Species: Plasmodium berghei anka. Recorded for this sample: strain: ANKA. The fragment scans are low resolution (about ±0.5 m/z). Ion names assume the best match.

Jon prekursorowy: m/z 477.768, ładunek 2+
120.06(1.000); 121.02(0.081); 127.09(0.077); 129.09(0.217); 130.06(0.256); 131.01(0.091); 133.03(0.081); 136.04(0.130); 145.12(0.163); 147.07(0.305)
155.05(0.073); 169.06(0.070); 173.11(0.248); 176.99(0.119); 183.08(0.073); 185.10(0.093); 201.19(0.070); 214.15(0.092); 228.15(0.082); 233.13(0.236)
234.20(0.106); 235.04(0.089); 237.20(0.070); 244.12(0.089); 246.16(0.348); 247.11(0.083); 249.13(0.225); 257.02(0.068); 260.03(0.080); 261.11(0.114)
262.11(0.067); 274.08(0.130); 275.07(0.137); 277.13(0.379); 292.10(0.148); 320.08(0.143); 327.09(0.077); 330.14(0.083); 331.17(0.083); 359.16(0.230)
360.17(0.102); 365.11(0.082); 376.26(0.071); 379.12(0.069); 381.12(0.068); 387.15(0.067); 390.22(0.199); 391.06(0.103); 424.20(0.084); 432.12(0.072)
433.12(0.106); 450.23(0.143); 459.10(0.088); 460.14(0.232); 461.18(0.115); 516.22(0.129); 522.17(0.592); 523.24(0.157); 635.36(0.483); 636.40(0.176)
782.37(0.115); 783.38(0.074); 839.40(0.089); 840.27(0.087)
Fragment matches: 147.07 is y1 | 246.16 is y2 | 359.16 is y3 | 522.17 is y4 | 635.36 is y5 | 782.37 is y6 | 839.40 is y7 | 173.11 is b2 | 320.08 is b3 | 433.12 is b4 | 129.09 is y1-H2O | 130.06 is y1-NH3 | 228.15 is y2-H2O | 155.05 is b2-H2O | 145.12 is a2 | 292.10 is a3 | 120.06 is imm. F | 136.04 is imm. Y | 523.24 is y4 13C | 636.40 is y5 13C | 783.38 is y6 13C
Best match: N[+0.9840]GFIYLVK [99%]
Elemental formula: C47H71N9O12
Neutral mass: 953.521 Da
Residues the ladder does not order: none